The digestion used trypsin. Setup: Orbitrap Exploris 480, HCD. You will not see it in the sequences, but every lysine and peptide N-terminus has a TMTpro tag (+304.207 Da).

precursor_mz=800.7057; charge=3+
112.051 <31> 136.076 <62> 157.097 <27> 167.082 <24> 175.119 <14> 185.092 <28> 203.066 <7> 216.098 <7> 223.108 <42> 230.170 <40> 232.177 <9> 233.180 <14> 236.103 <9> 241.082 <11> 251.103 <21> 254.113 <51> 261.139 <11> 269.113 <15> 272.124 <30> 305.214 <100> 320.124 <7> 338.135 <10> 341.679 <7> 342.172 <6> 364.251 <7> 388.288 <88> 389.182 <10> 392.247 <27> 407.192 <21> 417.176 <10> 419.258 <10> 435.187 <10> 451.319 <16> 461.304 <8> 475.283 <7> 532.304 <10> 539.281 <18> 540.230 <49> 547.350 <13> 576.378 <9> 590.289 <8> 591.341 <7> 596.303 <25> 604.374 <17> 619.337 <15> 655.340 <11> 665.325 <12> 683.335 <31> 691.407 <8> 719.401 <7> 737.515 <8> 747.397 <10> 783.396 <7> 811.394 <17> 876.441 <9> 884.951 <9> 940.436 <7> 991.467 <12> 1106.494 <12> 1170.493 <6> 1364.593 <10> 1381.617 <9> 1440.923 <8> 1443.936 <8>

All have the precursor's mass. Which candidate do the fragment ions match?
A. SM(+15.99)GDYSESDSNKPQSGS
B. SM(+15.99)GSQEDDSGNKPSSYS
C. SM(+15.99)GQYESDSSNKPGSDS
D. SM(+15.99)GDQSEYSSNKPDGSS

The answer is B. Series b and y, matched ions: 3 for A, 9 for B, 3 for C and 3 for D.

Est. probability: 0.99
Assignments: 269.113 [y2+], 540.230 [y5+], 392.247 [b1+], 539.281 [b2+], 596.303 [b3+], 683.335 [b4+], 811.394 [b5+], 940.436 [b6+], 1170.493 [b8+], 251.103 [y2-H2O+], 338.135 [y3-H2O+], 475.283 [b2-CH4SO+], 532.304 [b3-CH4SO+], 619.337 [b4-CH4SO+], 665.325 [b4-H2O+], 747.397 [b5-CH4SO+], 876.441 [b6-CH4SO+], 991.467 [b7-CH4SO+], 1106.494 [b8-CH4SO+], 1364.593 [b11-CH4SO+], 364.251 [a1+], 655.340 [a4+], 783.396 [a5+], 254.113 [int(PSS-H2O)], 272.124 [int(PSS)], 435.187 [int(PSSY)], 604.374 [int(GNK)], 691.407 [int(SGNK)], 136.076 [imm(Y)], 305.214 [cleaved tag]